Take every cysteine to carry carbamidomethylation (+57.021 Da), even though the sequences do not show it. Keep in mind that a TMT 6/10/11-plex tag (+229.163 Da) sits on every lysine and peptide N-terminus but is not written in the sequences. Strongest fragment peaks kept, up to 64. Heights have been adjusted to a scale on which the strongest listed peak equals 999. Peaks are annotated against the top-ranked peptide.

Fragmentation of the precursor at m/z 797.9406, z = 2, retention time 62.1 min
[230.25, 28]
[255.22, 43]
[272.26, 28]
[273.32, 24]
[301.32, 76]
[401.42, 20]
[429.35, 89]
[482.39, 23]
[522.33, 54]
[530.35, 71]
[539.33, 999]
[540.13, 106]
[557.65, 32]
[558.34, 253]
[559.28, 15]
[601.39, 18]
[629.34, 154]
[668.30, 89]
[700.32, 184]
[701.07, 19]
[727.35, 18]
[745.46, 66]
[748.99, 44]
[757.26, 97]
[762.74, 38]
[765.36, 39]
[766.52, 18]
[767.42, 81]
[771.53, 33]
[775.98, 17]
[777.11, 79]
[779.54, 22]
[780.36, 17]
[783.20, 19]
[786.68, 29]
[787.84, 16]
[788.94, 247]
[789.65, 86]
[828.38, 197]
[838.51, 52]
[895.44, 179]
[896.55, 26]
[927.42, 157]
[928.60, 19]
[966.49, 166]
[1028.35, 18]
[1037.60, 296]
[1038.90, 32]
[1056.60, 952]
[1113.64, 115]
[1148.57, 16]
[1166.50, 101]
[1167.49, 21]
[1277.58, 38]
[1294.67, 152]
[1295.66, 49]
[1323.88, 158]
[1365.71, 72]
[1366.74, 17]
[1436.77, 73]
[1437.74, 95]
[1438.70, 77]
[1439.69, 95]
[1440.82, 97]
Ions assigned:
255.22,y(2)-NH3
272.26,y(2)
301.32,b(1)
429.35,b(2)
482.39,y(4)
522.33,y(5)-NH3
530.35,a(3)
539.33,y(5)
558.34,b(3)
559.28,b(3) isotope
629.34,b(4)
668.30,y(6)
700.32,b(5)
757.26,b(6)
767.42,y(7)
788.94,p-H2O^2
828.38,b(7)
838.51,y(8)
895.44,y(9)
896.55,y(9) isotope
927.42,b(8)
928.60,b(8) isotope
966.49,y(10)
1037.60,y(11)
1056.60,b(9)
1113.64,b(10)
1148.57,y(12)-H2O
1166.50,y(12)
1167.49,y(12) isotope
1277.58,y(13)-NH3
1294.67,y(13)
1323.88,b(12)
Possible sequences:
- AQEAAGAVEGPLPR 0.99
Modified residues: only the fixed ones
Theoretical neutral mass: 1593.8678 Da
Matched intensity: 78%
Bonds covered: 11 of 13
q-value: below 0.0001
Precursor neutral mass: 1593.867 Da

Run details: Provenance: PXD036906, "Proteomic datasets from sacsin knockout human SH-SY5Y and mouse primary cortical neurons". The biological material was derived from Mus musculus. The digest was prepared with trypsin. The fragmentation method was CID. MS2 resolution: low (0.5 m/z tolerance).